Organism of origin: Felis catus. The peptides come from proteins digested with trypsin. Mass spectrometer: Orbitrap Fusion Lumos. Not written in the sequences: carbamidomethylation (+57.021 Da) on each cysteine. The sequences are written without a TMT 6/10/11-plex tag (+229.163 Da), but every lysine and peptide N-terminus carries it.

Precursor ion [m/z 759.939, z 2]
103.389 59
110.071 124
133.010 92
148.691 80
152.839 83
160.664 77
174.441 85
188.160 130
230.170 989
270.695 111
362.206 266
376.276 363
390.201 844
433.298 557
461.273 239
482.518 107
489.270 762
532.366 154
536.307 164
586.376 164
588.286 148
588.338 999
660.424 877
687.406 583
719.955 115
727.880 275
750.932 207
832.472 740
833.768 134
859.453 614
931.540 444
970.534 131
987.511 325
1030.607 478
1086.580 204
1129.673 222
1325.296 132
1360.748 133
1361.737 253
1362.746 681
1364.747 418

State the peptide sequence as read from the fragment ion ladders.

Since the precursor at m/z 759.939 has charge 2+, its neutral mass is 1517.863 Da.

y series read C-terminus first; origin at water plus a proton (19.018):
y1 376.276: +357.258 = K(+229.16)
y2 433.298: +57.022 = G
y3 532.366: +99.068 = V
y 660.424: +128.058 = a gap consistent with Q, or A + G
y 832.472: +172.048 = a gap consistent with D + G
y 931.540: +99.068 = V
y 1030.607: +99.067 = V
y 1129.673: +99.066 = V
Spacing between the final y ion and MH+: 389.20 = C(+57.02) with the terminal +229.16

b series, read from the N-terminus, beginning at a proton (1.007):
b1 390.201: +389.194 = C(+57.02) with the terminal +229.16
b2 489.270: +99.069 = V
b3 588.338: +99.068 = V
b4 687.406: +99.068 = V
b6 859.453: +172.047 = a gap consistent with D + G
b 987.511: +128.058 = a gap consistent with Q, or A + G
b 1086.580: +99.069 = V
Between the last b ion and the whole peptide (MH+ - H2O): 414.28 = a gap consistent with G + K(+229.16)

The steps fix CVVV[gap 172.047][gap 128.058]VGK, where a mass stands for residues that they leave open.

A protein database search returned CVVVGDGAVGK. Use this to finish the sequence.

172.047: GD, 172.048 by calculation
128.058: GA, 128.059 by calculation
Whole peptide: calculated 1517.864 Da, measured 1517.863.

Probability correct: 0.99
Fragment matches:
ion	m/z
cleaved tag	230.170
a1	362.206
y1	376.276
b1	390.201
y2	433.298
a2	461.273
b2	489.270
y3	532.366
y4-NH3	586.376
b3	588.338
y5	660.424
b4	687.406
p-H2O(2+)	750.932
y7	832.472
b6	859.453
y8	931.540
b8	987.511
y9	1030.607
b9	1086.580
y10	1129.673